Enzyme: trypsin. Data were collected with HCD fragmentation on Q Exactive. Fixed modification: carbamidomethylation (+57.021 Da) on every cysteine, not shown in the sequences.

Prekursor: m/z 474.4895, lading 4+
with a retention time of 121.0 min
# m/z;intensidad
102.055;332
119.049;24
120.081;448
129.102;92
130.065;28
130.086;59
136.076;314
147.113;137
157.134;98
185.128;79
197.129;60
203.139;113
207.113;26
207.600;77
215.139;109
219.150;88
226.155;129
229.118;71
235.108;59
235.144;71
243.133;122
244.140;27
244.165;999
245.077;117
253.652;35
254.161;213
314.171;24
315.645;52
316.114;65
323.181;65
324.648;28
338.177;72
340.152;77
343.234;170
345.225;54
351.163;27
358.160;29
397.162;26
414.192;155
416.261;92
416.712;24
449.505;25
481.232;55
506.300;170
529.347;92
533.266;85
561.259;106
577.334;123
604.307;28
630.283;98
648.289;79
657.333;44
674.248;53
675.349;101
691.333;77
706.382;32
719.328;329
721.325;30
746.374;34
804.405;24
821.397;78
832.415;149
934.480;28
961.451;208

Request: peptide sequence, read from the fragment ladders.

Neutral mass 1893.929 Da (precursor m/z 474.4895, 4+).

Series: y; read from: C-terminus; start: water plus a proton (19.018):
y1 147.113: +128.095 = K
y2 244.165: +97.052 = P
y3 343.234: +99.069 = V
y4 506.300: +163.066 = Y
y5 577.334: +71.034 = A
y6 706.382: +129.048 = E
y7 821.397: +115.015 = D
y8 934.480: +113.083 = L/I
Interval from the last y ion to the full peptide (MH+): 960.46 = a gap, left open

For the b series, read from the N-terminus and start from a proton (1.007):
b2 254.161: +253.154 = a gap consistent with P + R
b3 414.192: +160.031 = C(+57.02)
b4 561.259: +147.067 = F
b5 648.289: +87.030 = S
b6 719.328: +71.039 = A
b7 832.415: +113.087 = L/I
b8 961.451: +129.036 = E

Together the steps give {253.154}CFSALELDEAYVPK, with each open stretch written as its mass. L = Leu or Ile.

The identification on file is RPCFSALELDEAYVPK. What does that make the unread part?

Gap 253.154 -> RP (253.154)
Peptide mass: 1893.929 Da (calculated).

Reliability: 99%
Identified fragments: y(2) (244.165), imm. F (120.081), imm. E (102.055), b(6) (719.328), imm. Y (136.076), b(2) (254.161), b(8) (961.451), y(3) (343.234), y(4) (506.300), b(3) (414.192), b(7) (832.415), y(1) (147.113), y(2)-H2O (226.155), y(5) (577.334), internal LE (243.133), internal DE (245.077), internal LE-CO (215.139), b(4) (561.259), internal AL-CO (157.134), b(5)-H2O (630.283), y(1)-H2O (129.102), a(4) (533.266), internal AL (185.128), b(5) (648.289), y(7) (821.397), internal ELD-H2O (340.152), b(3)++ (207.600), a(6) (691.333), internal LD (229.118), internal DEA (316.114), internal VP (197.129), y(1)-NH3 (130.086), internal FS (235.108), b(8)++ (481.232), b(5)-H2O++ (315.645), y(4)++ (253.652), y(6) (706.382), internal ELD (358.160), y(8) (934.480), b(5)++ (324.648), b(6)-H2O++ (351.163), internal FS-CO (207.113), b(3)-NH3 (397.162), internal ALE (314.171), b(7)++ (416.712)